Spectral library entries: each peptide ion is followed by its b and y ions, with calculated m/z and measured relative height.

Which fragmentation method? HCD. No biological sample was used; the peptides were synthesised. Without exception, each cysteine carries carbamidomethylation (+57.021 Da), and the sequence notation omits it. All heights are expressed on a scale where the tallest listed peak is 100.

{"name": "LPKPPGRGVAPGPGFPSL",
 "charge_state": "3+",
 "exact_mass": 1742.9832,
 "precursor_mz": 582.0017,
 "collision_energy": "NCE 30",
 "mz": [132.1019, 211.1441, 219.1339, 316.1867, 339.2391, 436.2918, 463.2551, 487.3007, 564.3378, 612.8642, 617.3293, 641.3749, 703.3830, 714.9092, 771.4036, 806.9515, 902.5571, 973.5942, 1127.6683, 1281.7427],
 "I": [8, 10, 15, 95, 22, 2, 4, 6, 24, 3, 1, 67, 2, 100, 3, 6, 2, 10, 3, 4],
 "ann": ["y1", "b2", "y2", "y3", "b3", "b4", "y4", "b10^2", "b12^2", "b13^2", "y6", "b14^2", "y15^2", "b15^2", "y8", "b17^2", "b9", "b10", "b12", "b14"]}

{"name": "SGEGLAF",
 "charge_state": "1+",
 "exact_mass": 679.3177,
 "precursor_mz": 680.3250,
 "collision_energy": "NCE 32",
 "mz": [145.0608, 166.0863, 237.1234, 274.1034, 331.1248, 444.2089, 515.2460],
 "I": [29, 28, 52, 39, 100, 63, 33],
 "ann": ["b2", "y1", "y2", "b3", "b4", "b5", "b6"]}

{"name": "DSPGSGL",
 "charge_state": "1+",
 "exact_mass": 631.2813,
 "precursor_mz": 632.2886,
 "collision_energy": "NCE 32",
 "mz": [132.1019, 189.1234, 276.1554, 333.1768, 357.1405, 430.2296, 444.1725, 501.1940, 517.2617],
 "I": [2, 2, 5, 3, 3, 100, 3, 2, 1],
 "ann": ["y1", "y2", "y3", "y4", "b4", "y5", "b5", "b6", "y6"]}

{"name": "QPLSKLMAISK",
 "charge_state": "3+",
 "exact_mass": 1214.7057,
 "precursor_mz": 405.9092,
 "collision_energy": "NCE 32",
 "mz": [147.1128, 226.1186, 234.1448, 275.1569, 331.6989, 339.2027, 347.2289, 395.7464, 418.2660, 426.2347, 439.2624, 495.8044, 535.3074, 549.3065, 662.3906, 790.4855, 877.5176],
 "I": [33, 2, 100, 2, 1, 2, 35, 5, 45, 4, 9, 6, 2, 39, 27, 3, 4],
 "ann": ["y1", "b2", "y2", "y5^2", "y6^2", "b3", "y3", "y7^2", "y4", "b4", "y8^2", "y9^2", "b10^2", "y5", "y6", "y7", "y8"]}

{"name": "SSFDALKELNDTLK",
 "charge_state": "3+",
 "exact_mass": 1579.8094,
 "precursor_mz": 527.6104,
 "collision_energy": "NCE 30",
 "mz": [147.1128, 175.0713, 322.1397, 437.1667, 480.7717, 508.2038, 537.3137, 572.8323, 630.3457, 703.8799, 747.3959, 960.5360, 1073.6201, 1144.6572, 1259.6842],
 "I": [19, 59, 1, 5, 15, 4, 34, 56, 87, 100, 23, 56, 17, 8, 5],
 "ann": ["y1", "b2", "b3", "b4", "y8^2", "b5", "y9^2", "y10^2", "y11^2", "y12^2", "y13^2", "y8", "y9", "y10", "y11"]}

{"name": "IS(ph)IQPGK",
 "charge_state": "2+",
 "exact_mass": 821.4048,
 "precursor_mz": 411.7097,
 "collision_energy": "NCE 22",
 "mz": [147.1128, 204.1343, 281.0897, 301.1870, 394.1738, 429.2456, 522.2324, 542.3297, 709.3280],
 "I": [5, 4, 13, 100, 2, 11, 10, 21, 48],
 "ann": ["y1", "y2", "b2", "y3", "b3", "y4", "b4", "y5", "y6"]}

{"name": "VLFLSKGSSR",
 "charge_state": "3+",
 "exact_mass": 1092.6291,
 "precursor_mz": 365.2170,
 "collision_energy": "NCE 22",
 "mz": [213.1598, 267.6534, 311.1694, 367.7114, 406.2045, 441.2456, 497.7876, 534.2994, 621.3315, 734.4155],
 "I": [11, 1, 9, 15, 9, 100, 38, 4, 17, 3],
 "ann": ["b2", "y5^2", "y6^2", "y7^2", "y4", "y8^2", "y9^2", "y5", "y6", "y7"]}

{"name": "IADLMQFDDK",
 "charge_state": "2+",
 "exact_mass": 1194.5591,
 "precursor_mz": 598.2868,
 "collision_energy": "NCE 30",
 "mz": [147.1128, 185.1284, 262.1397, 300.1554, 377.1667, 413.2395, 524.2351, 652.2937, 783.3342, 896.4182, 1011.4452, 1082.4823],
 "I": [13, 40, 16, 59, 10, 6, 34, 30, 58, 28, 100, 82],
 "ann": ["y1", "b2", "y2", "b3", "y3", "b4", "y4", "y5", "y6", "y7", "y8", "y9"]}

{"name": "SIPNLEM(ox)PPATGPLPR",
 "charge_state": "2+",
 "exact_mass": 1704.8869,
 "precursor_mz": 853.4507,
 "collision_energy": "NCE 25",
 "mz": [272.1717, 539.3300, 640.3777, 753.3927, 801.3811, 808.4676, 905.5203, 1052.5558, 1181.5983, 1294.6824, 1505.7781],
 "I": [1, 2, 1, 100, 3, 1, 21, 6, 6, 2, 2],
 "ann": ["y2", "y5", "y6", "y14^2", "b7", "y8", "y9", "y10", "y11", "y12", "y14"]}

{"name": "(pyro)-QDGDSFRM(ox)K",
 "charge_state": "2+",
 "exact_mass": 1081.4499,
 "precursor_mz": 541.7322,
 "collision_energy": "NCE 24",
 "mz": [147.1128, 227.0663, 284.0877, 294.1482, 342.6785, 399.1147, 400.1920, 428.7027, 450.2493, 486.1467, 597.3177, 684.3497, 789.3162, 936.3516],
 "I": [7, 2, 1, 5, 100, 10, 4, 35, 6, 7, 6, 10, 5, 6],
 "ann": ["y1", "b2", "b3", "y2", "y5^2", "b4", "y6^2", "y7^2", "y3", "b5", "y4", "y5", "b7", "b8"]}

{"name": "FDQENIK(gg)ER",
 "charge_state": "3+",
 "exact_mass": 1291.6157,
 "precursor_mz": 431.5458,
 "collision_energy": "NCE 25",
 "mz": [175.1190, 263.1026, 273.6534, 304.1616, 330.1954, 387.2169, 391.1612, 451.7382, 515.7675, 546.2994, 573.2809, 634.2467, 659.3835, 747.3308, 773.4265, 902.4690],
 "I": [14, 20, 7, 63, 13, 3, 12, 2, 9, 100, 19, 21, 14, 5, 11, 11],
 "ann": ["y1", "b2", "y3^2", "y2", "y4^2", "y5^2", "b3", "y6^2", "y7^2", "y3", "y8^2", "b5", "y4", "b6", "y5", "y6"]}

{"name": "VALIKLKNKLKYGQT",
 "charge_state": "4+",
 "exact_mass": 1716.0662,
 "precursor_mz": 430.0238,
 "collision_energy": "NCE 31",
 "mz": [120.0655, 171.1128, 248.1241, 284.1969, 305.1456, 355.1976, 383.7811, 397.2809, 419.2451, 440.9381, 468.2089, 476.2665, 478.6328, 490.6571, 504.8500, 516.3275, 540.0065, 596.3038, 596.8561, 638.4600, 660.9036, 709.3879, 717.4456, 837.4828, 951.5258],
 "I": [100, 56, 25, 16, 17, 2, 49, 11, 3, 3, 21, 5, 14, 3, 2, 49, 78, 24, 19, 38, 57, 41, 41, 51, 5],
 "ann": ["y1", "b2", "y2", "b3", "y3", "y6^2", "b7^2", "b4", "y7^2", "y11^3", "y4", "y8^2", "y12^3", "b13^3", "b9^2", "y13^3", "y14^3", "y5", "y10^2", "b6", "y11^2", "y6", "y12^2", "y7", "y8"]}

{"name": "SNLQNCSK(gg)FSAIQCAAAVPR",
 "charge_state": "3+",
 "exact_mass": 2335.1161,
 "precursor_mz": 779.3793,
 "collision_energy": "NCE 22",
 "mz": [175.1190, 202.0822, 272.1717, 371.2401, 436.7240, 442.2773, 493.2660, 513.3143, 584.3515, 676.3066, 732.8486, 744.3821, 796.8779, 872.4407, 876.8932, 890.4351, 947.4565, 983.4489, 985.5248, 1011.4858, 1032.9832, 1143.5939],
 "I": [16, 20, 68, 46, 41, 36, 29, 52, 47, 39, 27, 93, 33, 100, 30, 35, 63, 43, 24, 23, 29, 21],
 "ann": ["y1", "b2", "y2", "y3", "y8^2", "y4", "y9^2", "y5", "y6", "b11^2", "b12^2", "y7", "b13^2", "y8", "b14^2", "y15^2", "y16^2", "b17^2", "y9", "y17^2", "b18^2", "y11"]}

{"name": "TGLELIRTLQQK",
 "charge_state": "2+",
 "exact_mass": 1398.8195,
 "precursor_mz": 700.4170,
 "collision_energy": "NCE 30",
 "mz": [147.1128, 159.0764, 272.1605, 275.1714, 401.2031, 403.2299, 499.3057, 500.3191, 514.2871, 516.3140, 563.3350, 564.8404, 617.3617, 621.3824, 627.3712, 649.8932, 773.4628, 783.4723, 884.5200, 886.5469, 997.6041, 999.6309, 1125.6626, 1128.6736, 1253.7212],
 "I": [31, 15, 33, 41, 56, 17, 6, 11, 28, 12, 13, 18, 9, 42, 28, 25, 48, 24, 10, 49, 45, 46, 100, 32, 31],
 "ann": ["y1", "b2", "b3", "y2", "b4", "y3", "b9^2", "y8^2", "b5", "y4", "b10^2", "y9^2", "y5", "y10^2", "b6", "y11^2", "y6", "b7", "b8", "y7", "b9", "y8", "b10", "y9", "b11"]}